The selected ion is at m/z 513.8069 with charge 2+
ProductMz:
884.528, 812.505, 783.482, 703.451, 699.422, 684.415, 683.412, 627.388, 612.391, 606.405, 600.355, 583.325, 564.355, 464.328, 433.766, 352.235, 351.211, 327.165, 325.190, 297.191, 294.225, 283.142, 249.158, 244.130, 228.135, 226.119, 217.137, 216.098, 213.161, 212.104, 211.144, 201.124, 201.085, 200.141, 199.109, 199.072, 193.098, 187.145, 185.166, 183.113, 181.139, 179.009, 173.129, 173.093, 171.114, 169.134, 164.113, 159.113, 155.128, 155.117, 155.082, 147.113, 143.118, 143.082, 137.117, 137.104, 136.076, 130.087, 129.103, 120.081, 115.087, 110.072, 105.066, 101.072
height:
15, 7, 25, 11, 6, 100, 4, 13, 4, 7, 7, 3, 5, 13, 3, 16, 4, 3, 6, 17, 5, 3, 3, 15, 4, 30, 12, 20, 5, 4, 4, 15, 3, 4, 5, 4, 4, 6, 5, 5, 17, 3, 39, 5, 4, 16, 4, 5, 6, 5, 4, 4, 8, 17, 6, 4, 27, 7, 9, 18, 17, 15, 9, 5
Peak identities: 115.087 (a2), 136.076 (Y immonium), 143.082 (b2), 143.118 (internal GI-CO), 155.082 (internal AT-H2O), 164.113 (y1-NH3), 171.114 (internal GI), 173.093 (internal AT), 173.129 (internal TV-CO), 181.139 (y1), 183.113 (internal TV-H2O), 201.124 (internal TV), 226.119 (b3-H2O), 244.130 (b3), 294.225 (y2), 325.190 (b4-H2O), 433.766 (y8-H2O²⁺), 464.328 (y4), 627.388 (y5), 684.415 (y6), 783.482 (y7), 884.528 (y8)
Ranked matches:
1) AATVGYGILR[+6.0201] (99%)
Mods: a heavy SILAC label on R10
Chemical formula: C40[13C]6H77N13O13
Mass error: +2.7 ppm
Backbone bonds with an ion: 7 of 9
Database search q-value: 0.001
Protein: Isoaspartyl peptidase/L-asparaginase (ASRGL1, Q7L266)
Residues: 30-39
Taxon: Homo sapiens
Observed mass: 1025.599 Da
Stretches of unproven order: G7-I8

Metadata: The sample was sourced from Homo sapiens. Gastric cancer cell lysates mixed with a heavy SILAC-labelled reference proteome, digested, peptides fractionated, and fractions analysed by LC-MS/MS on a Q Exactive. Conditions of this sample: strain: SNU-1; material: cells; health: stomach cancer; fraction: fraction 7. The peptides come from proteins digested with trypsin. Which instrument and fragmentation? Q Exactive and HCD.